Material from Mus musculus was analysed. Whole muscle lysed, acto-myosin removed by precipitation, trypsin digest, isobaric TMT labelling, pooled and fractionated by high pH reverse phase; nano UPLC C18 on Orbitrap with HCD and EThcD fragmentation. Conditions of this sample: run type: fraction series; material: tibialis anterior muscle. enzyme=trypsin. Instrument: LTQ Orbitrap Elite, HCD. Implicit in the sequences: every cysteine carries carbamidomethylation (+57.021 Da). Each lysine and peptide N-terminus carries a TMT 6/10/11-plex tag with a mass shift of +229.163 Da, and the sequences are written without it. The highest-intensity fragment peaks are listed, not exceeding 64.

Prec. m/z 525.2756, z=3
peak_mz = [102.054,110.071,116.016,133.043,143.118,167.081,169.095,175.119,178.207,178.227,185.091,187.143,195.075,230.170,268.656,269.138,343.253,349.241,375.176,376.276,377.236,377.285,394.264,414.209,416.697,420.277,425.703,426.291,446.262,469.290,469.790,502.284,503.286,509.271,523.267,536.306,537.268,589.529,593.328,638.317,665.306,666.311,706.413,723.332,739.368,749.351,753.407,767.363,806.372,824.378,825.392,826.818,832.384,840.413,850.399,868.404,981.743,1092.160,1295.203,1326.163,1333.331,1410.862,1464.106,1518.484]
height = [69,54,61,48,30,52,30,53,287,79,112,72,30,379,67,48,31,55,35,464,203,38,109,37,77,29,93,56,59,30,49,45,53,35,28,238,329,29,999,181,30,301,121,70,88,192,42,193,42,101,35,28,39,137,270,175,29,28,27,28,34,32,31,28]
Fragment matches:
376.276 y1
536.306 y2
268.656 y2 2+
593.328 y3
706.413 y4
377.236 b1
537.268 b2
666.311 b3
767.363 b4
868.404 b5
749.351 b4-H2O
850.399 b5-H2O
349.241 a1
509.271 a2
638.317 a3
739.368 a4
840.413 a5
102.054 E immonium
133.043 C(cam) immonium
230.170 intact tag
Best match: FCETTIGCK [99%]
Bond coverage: 8 of 8 | Taxon: Mus musculus | Residues whose order the peaks leave open: none